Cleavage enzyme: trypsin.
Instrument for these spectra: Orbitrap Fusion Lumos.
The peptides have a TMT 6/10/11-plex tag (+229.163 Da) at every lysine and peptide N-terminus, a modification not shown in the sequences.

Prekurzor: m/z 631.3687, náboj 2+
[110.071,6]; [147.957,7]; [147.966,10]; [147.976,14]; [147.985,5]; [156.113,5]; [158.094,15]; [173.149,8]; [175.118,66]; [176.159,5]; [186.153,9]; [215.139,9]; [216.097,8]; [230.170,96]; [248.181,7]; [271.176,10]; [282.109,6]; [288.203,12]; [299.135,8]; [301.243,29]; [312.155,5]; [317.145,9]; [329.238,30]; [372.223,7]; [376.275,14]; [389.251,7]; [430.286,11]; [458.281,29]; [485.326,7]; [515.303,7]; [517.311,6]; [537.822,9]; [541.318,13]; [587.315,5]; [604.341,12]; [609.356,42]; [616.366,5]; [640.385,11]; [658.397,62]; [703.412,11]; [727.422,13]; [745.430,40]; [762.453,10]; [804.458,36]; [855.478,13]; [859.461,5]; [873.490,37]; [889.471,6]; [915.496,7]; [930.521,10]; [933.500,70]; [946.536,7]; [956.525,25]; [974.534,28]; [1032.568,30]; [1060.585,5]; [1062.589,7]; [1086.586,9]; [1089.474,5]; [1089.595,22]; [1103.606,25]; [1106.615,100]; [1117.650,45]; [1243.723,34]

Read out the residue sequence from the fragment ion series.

Charge 2+ and m/z 631.3687 put the neutral mass of the precursor at 1260.723 Da.

y ions, from the C-terminus, starting at water plus a proton (19.018):
y1 175.118: +156.100 = R
y2 288.203: +113.085 = L/I
y3 389.251: +101.048 = T
y4 517.311: +128.060 = Q
y5 604.341: +87.030 = S
y6 703.412: +99.071 = V
y7 804.458: +101.046 = T
y8 933.500: +129.042 = E
Spacing between the final y ion and MH+: 328.23 = V with the terminal +229.16

b ions read from the N-terminal end; the starting point is a proton (1.007):
b1 329.238: +328.231 = V with the terminal +229.16
b2 458.281: +129.043 = E
b4 658.397: +200.116 = possibly L/I + S, or T + V (order not shown)
b5 745.430: +87.033 = S
b6 873.490: +128.060 = Q
b7 974.534: +101.044 = T
Spacing between the final b ion and MH+ minus water: 269.19 = possibly L/I + R (order not shown)

Calculated mass 1260.724 Da; matched peptide VETVSQTLR. The ladders do not distinguish L from I.

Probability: 99%
Fragment matches: y1 (175.118) | y2 (288.203) | y3 (389.251) | y4 (517.311) | y5 (604.341) | y6 (703.412) | y7 (804.458) | y8 (933.500) | b1 (329.238) | b2 (458.281) | b4 (658.397) | b5 (745.430) | b6 (873.490) | b7 (974.534) | y1-NH3 (158.094) | y2-NH3 (271.176) | y3-NH3 (372.223) | y5-NH3 (587.315) | y8-H2O (915.496) | b3-H2O (541.318) | b4-H2O (640.385) | b5-H2O (727.422) | b6-H2O (855.478) | b7-H2O (956.525) | a1 (301.243) | a2 (430.286) | a7 (946.536) | int TL (215.139) | int SQ (216.097) | int SQT-H2O (299.135) | int SQT (317.145) | whole tag (230.170)